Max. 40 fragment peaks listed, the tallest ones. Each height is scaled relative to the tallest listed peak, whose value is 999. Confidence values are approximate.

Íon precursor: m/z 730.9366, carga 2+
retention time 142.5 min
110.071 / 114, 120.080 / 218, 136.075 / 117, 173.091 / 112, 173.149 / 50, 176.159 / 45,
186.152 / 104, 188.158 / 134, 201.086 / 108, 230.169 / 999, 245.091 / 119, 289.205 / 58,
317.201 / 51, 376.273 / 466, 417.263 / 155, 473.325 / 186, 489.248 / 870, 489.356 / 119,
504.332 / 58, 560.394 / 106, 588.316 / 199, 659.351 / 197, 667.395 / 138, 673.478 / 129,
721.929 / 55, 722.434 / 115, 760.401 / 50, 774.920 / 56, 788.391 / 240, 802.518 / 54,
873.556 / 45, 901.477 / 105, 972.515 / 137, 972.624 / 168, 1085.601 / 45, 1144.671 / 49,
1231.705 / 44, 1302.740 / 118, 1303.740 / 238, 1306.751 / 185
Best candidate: [TMT6plex]-SGN[Deamidated]VAELALK[TMT6plex]
Reliability: 98%
Mods: a TMT 6/10/11-plex tag on the N-terminus, deamidation on N3 and a TMT 6/10/11-plex tag on K10
Elemental formula: C59[13C]8H115N13[15N]2O20
Calculated monoisotopic mass: 1459.8652 Da
Measured neutral mass: 1459.859 Da
Ions assigned:
m/z 376.273: y1
m/z 489.356: y2
m/z 560.394: y3
m/z 673.478: y4
m/z 802.518: y5
m/z 873.556: y6
m/z 972.624: y7
m/z 1144.671: y9
m/z 317.201: b1
m/z 489.248: b3
m/z 588.316: b4
m/z 659.351: b5
m/z 788.391: b6
m/z 901.477: b7
m/z 972.515: b8
m/z 1085.601: b9
m/z 289.205: a1
m/z 760.401: a6
m/z 721.929: prec-H2O 2+
m/z 173.091: internal AE-CO
m/z 201.086: internal AE
m/z 230.169: tag ion

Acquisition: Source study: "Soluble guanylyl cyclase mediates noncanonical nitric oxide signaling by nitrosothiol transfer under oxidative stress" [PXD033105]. The study's record names Mus musculus and Rattus norvegicus. Cleavage enzyme: trypsin. Instrument for these spectra: Q Exactive HF.